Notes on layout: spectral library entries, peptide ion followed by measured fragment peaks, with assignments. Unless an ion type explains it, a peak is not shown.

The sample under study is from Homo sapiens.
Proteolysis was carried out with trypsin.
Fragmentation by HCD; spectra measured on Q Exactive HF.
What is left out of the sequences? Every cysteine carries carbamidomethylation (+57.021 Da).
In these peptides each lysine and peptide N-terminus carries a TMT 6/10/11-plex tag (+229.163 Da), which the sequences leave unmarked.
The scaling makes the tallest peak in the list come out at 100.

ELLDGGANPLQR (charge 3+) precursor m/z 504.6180
173.056=8 [DG internal]
175.119=37 [y1]
183.149=15 [PL-CO internal]
186.087=8 [AN internal]
211.144=8 [PL internal]
229.118=10 [LD internal]
230.170=36 [tag ion]
257.161=15 [y4++]
286.151=20 [y2-NH3]
303.177=28 [y2]
331.217=17 [a1]
339.203=7 [PLQ internal]
359.212=65 [b1]
416.261=23 [y3]
444.302=18 [a2]
454.286=10 [b2-H2O]
472.297=100 [b2]
496.288=16 [y4-NH3]
513.314=93 [y4]
557.386=7 [a3]
585.381=44 [b3]
610.330=8 [y5-NH3]
627.357=23 [y5]
700.408=36 [b4]
757.429=21 [b5]
786.455=10 [a6]
796.440=10 [b6-H2O]
812.437=7 [y8]
814.451=45 [b6]
Conf.: 99%